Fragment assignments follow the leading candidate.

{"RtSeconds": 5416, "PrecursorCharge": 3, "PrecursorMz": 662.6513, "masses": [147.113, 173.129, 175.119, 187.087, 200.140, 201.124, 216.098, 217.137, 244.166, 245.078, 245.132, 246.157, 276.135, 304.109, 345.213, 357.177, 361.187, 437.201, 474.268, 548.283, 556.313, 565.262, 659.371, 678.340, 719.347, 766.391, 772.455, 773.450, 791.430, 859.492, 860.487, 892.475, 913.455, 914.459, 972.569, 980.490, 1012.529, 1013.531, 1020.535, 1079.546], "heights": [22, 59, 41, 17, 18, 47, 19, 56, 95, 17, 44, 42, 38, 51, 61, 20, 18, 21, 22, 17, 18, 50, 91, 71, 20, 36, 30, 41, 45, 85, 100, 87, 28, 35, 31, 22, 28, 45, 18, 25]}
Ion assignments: 175.119 y1 +R, 246.157 y2 +A, 361.187 y3 +D, 474.268 y4 +L, 719.347 y6 +NM
Likeliest peptide: AWESHILTEAENMLDAR
Estimated confidence: high, 90%
Monoisotopic mass: 1984.9313 Da
Precursor error: +0.4 ppm
Intensity explained: 9%
Cleavages seen: 5 of 16
Protein's organism: Bos taurus
Precursor neutral mass: 1984.932 Da
Order not fixed by the main ion series: A1-E11, N12-M13

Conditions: Sample organism: Bos taurus. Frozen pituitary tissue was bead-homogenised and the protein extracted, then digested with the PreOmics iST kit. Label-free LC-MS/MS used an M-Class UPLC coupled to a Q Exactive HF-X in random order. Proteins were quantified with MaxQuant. The sample: material: anterior pituitary; time: 21 weeks of age. Proteins were digested with trypsin. The fragmentation method was HCD.